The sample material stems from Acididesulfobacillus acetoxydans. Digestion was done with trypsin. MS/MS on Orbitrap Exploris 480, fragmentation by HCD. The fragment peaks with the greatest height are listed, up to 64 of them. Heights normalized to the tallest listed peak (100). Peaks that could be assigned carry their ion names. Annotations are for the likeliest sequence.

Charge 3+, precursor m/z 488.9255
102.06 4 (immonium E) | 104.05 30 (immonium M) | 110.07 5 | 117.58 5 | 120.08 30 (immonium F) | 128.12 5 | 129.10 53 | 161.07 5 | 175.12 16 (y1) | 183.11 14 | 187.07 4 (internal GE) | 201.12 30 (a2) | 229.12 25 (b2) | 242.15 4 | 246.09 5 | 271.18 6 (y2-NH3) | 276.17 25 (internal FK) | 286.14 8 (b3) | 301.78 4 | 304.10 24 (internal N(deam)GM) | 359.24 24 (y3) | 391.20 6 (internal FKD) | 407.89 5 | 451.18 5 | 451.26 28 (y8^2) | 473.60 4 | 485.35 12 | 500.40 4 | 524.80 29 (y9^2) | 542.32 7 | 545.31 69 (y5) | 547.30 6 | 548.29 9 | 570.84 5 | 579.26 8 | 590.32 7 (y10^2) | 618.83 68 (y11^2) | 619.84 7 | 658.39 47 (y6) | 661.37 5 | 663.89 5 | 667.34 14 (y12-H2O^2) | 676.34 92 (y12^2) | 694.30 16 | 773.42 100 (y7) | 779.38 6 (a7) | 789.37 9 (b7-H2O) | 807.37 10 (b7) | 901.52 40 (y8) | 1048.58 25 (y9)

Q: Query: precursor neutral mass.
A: Using (m/z − 1.00728) × 3, the mass is 1463.755 Da.

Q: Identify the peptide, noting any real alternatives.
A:
1) IN(deam)GMFKDIGEALR (almost certain, 99%)

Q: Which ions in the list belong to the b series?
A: b2, b3 and b7.

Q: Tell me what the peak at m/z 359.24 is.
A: m/z 359.24: y3, the last 3 residues (ALR), charge 1+.